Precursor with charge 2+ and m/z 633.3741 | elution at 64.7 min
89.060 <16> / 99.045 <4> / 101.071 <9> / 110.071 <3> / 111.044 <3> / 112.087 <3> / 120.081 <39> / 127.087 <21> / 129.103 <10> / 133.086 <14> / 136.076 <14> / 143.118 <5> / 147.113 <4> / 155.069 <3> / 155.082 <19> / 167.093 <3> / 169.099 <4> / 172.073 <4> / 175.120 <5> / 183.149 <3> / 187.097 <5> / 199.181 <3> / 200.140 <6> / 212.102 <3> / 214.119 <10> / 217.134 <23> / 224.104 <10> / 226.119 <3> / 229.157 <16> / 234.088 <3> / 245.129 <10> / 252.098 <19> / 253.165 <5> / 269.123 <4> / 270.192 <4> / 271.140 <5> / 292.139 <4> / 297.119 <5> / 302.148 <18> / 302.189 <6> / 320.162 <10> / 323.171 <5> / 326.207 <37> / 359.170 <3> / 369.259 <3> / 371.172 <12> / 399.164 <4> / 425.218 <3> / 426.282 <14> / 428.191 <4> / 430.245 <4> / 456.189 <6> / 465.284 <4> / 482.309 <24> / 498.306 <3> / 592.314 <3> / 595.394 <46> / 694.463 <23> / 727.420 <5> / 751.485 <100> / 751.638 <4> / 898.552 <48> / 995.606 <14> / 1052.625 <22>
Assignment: VNGPFGVIRPPL
Estimated probability: 0.99
Modifications: none; Precursor mass error: +3.5 ppm; Bond coverage: 9 of 11; Measured neutral mass: 1264.734 Da; Termini: one end was not made by the enzyme
Annotated peaks: y7 (751.485) | y8 (898.552) | y5 (595.394) | Imm-F (120.081) | y3 (326.207) | y4 (482.309) | PF-28 internal (217.134) | y6 (694.463) | y10 (1052.625) | GP-28 internal (127.087) | GP internal (155.082) | GPF internal (302.148) | y2 (229.157) | GVIR internal (426.282) | y9 (995.606) | PF internal (245.129) | b2 (214.119) | b3 (271.140) | IR internal (270.192) | y4-17 (465.284) | NG internal (172.073) | NGP internal (269.123) | GPFG internal (359.170) | y9^2 (498.306) | Imm-R-17 (112.087) | VIR internal (369.259)

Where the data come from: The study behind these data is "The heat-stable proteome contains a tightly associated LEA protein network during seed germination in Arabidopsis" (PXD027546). Organism: Arabidopsis thaliana. Sample conditions: strain: Col-0; genotype: wild type; extract: heat-stable protein fraction. The peptides come from proteins digested with trypsin. Spectra were acquired by HCD fragmentation; the instrument was Q Exactive HF.